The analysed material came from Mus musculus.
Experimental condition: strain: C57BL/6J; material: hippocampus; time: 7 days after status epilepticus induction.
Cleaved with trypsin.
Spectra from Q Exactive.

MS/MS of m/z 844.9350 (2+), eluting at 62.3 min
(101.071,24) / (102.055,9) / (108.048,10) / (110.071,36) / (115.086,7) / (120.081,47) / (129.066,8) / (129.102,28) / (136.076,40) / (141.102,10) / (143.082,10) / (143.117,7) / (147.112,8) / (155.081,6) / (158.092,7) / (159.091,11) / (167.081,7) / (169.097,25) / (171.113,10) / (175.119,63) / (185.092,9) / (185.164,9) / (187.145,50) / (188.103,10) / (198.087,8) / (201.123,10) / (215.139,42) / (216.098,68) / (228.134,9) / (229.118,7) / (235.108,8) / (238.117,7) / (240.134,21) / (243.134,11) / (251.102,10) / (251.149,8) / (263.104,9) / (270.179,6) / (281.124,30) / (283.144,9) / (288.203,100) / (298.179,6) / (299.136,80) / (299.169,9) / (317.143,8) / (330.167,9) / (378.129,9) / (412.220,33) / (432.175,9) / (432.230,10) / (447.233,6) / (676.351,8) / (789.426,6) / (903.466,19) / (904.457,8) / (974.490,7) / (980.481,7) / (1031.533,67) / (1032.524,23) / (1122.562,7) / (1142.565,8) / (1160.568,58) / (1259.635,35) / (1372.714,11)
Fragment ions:
ion	m/z
y2	288.203
b3-H2O	299.136
b2	216.098
y9	1031.533
y1	175.119
y10	1160.568
internal TL-CO	187.145
internal TL	215.139
y11	1259.635
b4-H2O	412.220
internal GA-CO	101.071
y7	903.466
y12	1372.714
a2	188.103
internal VE-CO	201.123
internal NL	228.134
imm E	102.055
internal ANL	299.169
b3	317.143
y5	676.351
internal GA	129.066
b2-H2O	198.087
y10-H2O	1142.565
y8	974.490
y1-NH3	158.092
internal VE	229.118
y6	789.426
Proposed sequence: NTTLVEGANLC[+57.0215]LDLR, probability 99%
Modified residues: carbamidomethylation on C11 | Molecular formula: C70H121N21O25S | Share of listed intensity explained: 61% | Cleavages seen: 11 of 14 | Protein match: Neuronal membrane glycoprotein M6-a (Gpm6a, P35802) | Protein positions: 164-178